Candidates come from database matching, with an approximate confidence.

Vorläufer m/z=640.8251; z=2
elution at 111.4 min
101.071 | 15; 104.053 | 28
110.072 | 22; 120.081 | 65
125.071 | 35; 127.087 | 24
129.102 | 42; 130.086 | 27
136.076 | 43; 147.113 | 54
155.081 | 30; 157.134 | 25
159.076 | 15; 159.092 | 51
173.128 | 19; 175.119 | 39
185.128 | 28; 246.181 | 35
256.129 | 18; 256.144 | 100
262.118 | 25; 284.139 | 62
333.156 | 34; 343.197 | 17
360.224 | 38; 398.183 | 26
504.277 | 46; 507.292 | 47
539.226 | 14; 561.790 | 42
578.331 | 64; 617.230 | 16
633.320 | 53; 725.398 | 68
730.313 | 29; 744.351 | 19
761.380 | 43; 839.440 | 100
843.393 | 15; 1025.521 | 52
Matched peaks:
147.11 → y1
246.18 → y2
360.22 → y3
507.29 → y4
578.33 → y5
725.40 → y6
839.44 → y7
1025.52 → y8
561.79 → y9^2
159.08 → b2
256.13 → b3
129.10 → y1-H2O
130.09 → y1-NH3
343.20 → y3-NH3
539.23 → b5-NH3
127.09 → int(GP-CO)
155.08 → int(GP)
256.14 → int(PW-CO)
262.12 → int(NF)
284.14 → int(PW)
333.16 → int(NFA)
398.18 → int(PWN)
120.08 → immonium F
159.09 → immonium W
Interpretation: TGPWNFAFNVK [99%]
Modified residues: none; Monoisotopic mass: 1279.6350 Da; Error: +0.5 ppm; Taxon: Dicentrarchus labrax; Neutral mass: 1279.636 Da; Residues the ladder does not order: T1-G2

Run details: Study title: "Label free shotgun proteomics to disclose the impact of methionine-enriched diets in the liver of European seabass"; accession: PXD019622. The sample under study is from Dicentrarchus labrax. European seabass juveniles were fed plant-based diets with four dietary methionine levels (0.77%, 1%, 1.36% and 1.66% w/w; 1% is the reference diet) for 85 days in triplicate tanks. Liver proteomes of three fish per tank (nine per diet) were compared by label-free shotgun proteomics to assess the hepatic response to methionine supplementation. Sample conditions: material: liver; time: 85 days of feeding. Proteins were subjected to digestion with trypsin. Analysis was carried out on Q Exactive.